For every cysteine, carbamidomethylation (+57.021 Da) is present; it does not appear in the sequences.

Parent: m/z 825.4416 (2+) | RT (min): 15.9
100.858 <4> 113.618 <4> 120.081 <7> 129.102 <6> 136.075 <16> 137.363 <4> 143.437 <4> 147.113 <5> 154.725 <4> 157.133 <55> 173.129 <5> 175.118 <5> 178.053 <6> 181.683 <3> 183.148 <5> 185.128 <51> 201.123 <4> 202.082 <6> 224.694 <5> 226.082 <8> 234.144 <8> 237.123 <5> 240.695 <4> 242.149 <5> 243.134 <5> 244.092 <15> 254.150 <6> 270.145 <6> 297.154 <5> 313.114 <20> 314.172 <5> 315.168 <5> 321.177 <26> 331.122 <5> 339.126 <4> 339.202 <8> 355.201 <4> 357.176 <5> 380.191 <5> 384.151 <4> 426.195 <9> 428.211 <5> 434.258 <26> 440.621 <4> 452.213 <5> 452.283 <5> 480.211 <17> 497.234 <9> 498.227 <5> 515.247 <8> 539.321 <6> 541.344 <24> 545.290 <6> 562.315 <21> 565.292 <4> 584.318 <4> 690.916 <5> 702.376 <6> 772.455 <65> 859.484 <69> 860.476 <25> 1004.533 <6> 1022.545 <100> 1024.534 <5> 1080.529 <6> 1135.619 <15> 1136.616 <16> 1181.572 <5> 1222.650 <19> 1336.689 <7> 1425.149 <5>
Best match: ALENSIYSPIQLSSK
Assignment confidence: 0.99
Not ruled out: none in contention
Molecular formula: C73H120N18O25; Calculated mass: 1648.8672 Da; Explained intensity: 75%; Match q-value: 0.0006; From protein: Phospholipid/glycerol acyltransferase domain-containing protein (DDB_G0279277, Q54X10); Protein positions: 167-181; Organism: Dictyostelium discoideum; Stretches of unproven order: A1-L2, P9-I10
Fragment ions: 129.102: y1-H2O; 136.075: immonium Y; 147.113: y1; 157.133: a2; 173.129: int(SI-CO); 185.128: b2; 201.123: int(SI); 202.082: int(NS); 226.082: int(EN-H2O); 234.144: y2; 242.149: int(IQ); 243.134: int(LE); 244.092: int(EN); 297.154: int(NSI-H2O); 313.114: int(ENS-H2O); 314.172: b3; 315.168: int(NSI); 321.177: y3; 331.122: int(ENS); 339.202: int(PIQ); 357.176: int(LEN); 428.211: b4; 434.258: y4; 452.283: int(PIQL); 497.234: b5-H2O; 498.227: b5-NH3; 515.247: b5; 545.290: y5-NH3; 562.315: y5; 772.455: y7; 859.484: y8; 1004.533: y9-H2O; 1022.545: y9; 1135.619: y10; 1136.616: y10 M+1; 1222.650: y11; 1336.689: y12

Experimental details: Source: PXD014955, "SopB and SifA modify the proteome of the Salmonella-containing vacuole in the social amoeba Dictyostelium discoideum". The study covers Dictyostelium discoideum and Salmonella enterica subsp. enterica serovar Typhimurium str. 14028S. Recorded for this sample: fraction: gel slice 1. Enzymatic digestion was performed using trypsin. Spectra were recorded on Q Exactive using HCD fragmentation.